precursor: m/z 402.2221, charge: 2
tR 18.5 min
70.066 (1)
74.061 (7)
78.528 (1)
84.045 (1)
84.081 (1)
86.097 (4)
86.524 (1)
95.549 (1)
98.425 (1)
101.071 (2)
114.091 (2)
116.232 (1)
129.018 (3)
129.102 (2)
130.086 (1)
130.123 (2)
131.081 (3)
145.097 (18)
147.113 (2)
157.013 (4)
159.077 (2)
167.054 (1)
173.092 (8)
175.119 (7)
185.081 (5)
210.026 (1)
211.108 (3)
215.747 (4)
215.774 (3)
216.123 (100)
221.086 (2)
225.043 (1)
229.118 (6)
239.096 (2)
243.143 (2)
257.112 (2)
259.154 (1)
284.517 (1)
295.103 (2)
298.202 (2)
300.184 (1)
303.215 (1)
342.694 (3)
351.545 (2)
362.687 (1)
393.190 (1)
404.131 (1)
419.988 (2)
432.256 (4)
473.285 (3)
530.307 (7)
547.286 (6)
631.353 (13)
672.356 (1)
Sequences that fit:
1) TATGGQLR | probable, 95%
Modifications: none
Formula: C32H58N12O12
Calculated monoisotopic mass: 802.4297 Da
Precursor error: -0.1 ppm
Matched intensity: 28%
Protein match: Long-chain-fatty-acid--CoA ligase 1 (FAA1, P30624)
Position in protein: 421-428
Taxon: Saccharomyces cerevisiae
Residues the ladder does not order: T1-A2, G5-L7
Fragment ions:
- 74.061: a1
- 84.045: imm. Q-NH3
- 86.097: imm. L/I
- 101.071: imm. Q
- 145.097: a2
- 173.092: b2
- 175.119: y1
- 342.694: y7-H2O²⁺
- 473.285: y4
- 530.307: y5
- 631.353: y6

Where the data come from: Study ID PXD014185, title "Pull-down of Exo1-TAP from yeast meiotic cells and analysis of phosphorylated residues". The biological source of the sample is Saccharomyces cerevisiae. Sample conditions: strain: VBD2070; material: meiotic cells; genotype: ndt80 deletion, Exo1-TAP, inducible CDC5; treatment: CDC5 induction; time: 8 h 15 min in meiosis (1 h 15 min after CDC5 induction); medium: sporulation medium; extract: Exo1-TAP pull-down, excised gel band. Digestion: trypsin. Mass spectrometer Q Exactive HF-X, fragmentation HCD.